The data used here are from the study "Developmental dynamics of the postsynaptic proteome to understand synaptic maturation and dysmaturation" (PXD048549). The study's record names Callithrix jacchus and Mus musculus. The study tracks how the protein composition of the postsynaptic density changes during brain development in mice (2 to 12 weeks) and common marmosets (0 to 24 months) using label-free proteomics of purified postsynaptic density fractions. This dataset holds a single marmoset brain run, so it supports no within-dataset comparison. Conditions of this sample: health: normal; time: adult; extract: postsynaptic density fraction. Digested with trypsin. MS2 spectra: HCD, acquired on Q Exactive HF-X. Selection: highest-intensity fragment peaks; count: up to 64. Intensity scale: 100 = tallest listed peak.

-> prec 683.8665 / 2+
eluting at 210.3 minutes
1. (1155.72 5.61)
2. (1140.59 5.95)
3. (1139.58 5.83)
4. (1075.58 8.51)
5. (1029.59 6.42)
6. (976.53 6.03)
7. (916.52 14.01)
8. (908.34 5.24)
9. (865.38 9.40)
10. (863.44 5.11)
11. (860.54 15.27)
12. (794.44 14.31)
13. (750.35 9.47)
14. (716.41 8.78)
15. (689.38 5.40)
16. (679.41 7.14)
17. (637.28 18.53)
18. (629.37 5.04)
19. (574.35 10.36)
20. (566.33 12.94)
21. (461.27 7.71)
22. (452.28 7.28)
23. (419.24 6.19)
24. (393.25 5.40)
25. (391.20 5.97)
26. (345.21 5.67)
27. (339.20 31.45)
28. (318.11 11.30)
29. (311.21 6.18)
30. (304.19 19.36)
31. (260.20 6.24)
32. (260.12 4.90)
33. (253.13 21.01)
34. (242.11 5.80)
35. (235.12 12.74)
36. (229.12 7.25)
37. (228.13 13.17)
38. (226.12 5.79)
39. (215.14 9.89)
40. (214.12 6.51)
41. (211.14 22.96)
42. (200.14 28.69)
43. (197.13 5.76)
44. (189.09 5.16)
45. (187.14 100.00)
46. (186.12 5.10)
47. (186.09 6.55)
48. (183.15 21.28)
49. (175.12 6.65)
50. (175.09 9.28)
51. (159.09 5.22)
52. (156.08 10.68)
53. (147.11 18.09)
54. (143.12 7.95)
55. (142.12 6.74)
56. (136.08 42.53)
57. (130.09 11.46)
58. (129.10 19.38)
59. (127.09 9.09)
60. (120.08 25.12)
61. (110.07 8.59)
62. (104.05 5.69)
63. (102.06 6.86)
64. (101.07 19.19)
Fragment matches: [(175.12, "y1+ +R"), (419.24, "y3+ +PF"), (629.37, "y5+ +PL"), (716.41, "y6+ +S"), (863.44, "y7+ +M[Oxidation]"), (976.53, "y8+ +L"), (1139.58, "y9+ +Y"), (228.13, "b2+ +NI"), (391.20, "b3+ +Y"), (1075.58, "y9-CH4SO+"), (200.14, "a2+"), (104.05, "Imm-M"), (120.08, "Imm-F"), (136.08, "Imm-Y"), (1140.59, "y9+ M+1")]
Potential peptides:
  NIYLM[Oxidation]SPLPFR - very strong, 99%
Chemical formula: C64H99N15O16S; Monoisotopic mass: 1365.7115 Da; Precursor mass error: +5.1 ppm; Matched intensity: 23%; Bonds covered: 7 of 10; Species: Callithrix jacchus; Neutral mass: 1365.718 Da